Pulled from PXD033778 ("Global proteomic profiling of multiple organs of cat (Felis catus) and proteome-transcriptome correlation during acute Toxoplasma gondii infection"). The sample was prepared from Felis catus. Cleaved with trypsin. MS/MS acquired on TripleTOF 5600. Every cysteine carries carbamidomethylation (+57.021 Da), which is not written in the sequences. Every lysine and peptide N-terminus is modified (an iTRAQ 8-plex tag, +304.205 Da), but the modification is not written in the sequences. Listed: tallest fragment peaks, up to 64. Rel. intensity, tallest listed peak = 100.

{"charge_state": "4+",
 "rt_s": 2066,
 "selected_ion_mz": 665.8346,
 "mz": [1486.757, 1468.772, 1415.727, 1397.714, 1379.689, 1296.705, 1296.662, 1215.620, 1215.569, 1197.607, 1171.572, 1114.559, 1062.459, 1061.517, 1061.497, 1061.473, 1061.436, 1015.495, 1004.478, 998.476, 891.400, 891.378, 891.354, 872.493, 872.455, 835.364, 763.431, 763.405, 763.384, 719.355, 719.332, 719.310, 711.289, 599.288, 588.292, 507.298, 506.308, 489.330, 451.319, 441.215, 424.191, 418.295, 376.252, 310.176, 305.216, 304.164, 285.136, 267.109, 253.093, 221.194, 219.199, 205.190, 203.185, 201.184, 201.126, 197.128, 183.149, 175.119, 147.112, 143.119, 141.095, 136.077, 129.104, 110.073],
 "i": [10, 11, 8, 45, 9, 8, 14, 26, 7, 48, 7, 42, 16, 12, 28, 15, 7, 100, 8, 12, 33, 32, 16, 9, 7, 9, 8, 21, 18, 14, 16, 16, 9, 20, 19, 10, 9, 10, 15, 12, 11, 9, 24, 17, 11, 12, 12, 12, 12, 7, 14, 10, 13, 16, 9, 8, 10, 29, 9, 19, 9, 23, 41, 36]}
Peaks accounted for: 110.073: H immonium, 175.119: y1, 253.093: internal HD, 267.109: internal HE, 285.136: internal FH, 304.164: y2, 376.252: b1, 424.191: y3-NH3, 441.215: y3, 489.330: b2, 588.292: y4, 719.332: y5, 763.405: b4, 891.378: y7, 998.476: b6-NH3, 1004.478: y8, 1015.495: b6, 1061.473: y9, 1114.559: b7, 1197.607: b8-H2O, 1215.620: b8, 1296.662: b9-H2O, 1397.714: b10-H2O, 1415.727: b10, 1468.772: b11-H2O, 1486.757: b11
Candidate: ALCNHDVTVTAIGIGDMFHER
Probability correct: 0.99
Bond coverage: 16 of 20 | Taxon: Felis catus | Order taken from the database: C3-N4, H5-D6, V9-T10, G15-D16